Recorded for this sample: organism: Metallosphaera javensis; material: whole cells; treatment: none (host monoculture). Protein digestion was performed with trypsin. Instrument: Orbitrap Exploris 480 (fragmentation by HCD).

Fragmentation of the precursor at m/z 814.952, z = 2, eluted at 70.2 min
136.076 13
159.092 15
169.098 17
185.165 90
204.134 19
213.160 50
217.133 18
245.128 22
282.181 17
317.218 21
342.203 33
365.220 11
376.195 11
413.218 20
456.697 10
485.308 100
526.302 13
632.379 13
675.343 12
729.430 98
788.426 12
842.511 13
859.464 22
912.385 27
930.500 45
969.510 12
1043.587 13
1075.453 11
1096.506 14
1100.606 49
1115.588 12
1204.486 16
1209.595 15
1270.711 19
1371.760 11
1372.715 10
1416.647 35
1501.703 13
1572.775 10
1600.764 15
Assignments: 376.195 = y(3), 675.343 = y(6), 788.426 = y(7), 859.464 = y(8), 930.500 = y(9), 1043.587 = y(10), 1100.606 = y(11), 1270.711 = y(13), 1371.760 = y(14)
Shortlist:
  SAVTGLGIAALIADSNR: 0.99
PTMs: none
Backbone bonds with an ion: 9 of 16
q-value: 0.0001
Residues whose order the peaks leave open: S1-V3, G5-L6, I12-D14, S15-R17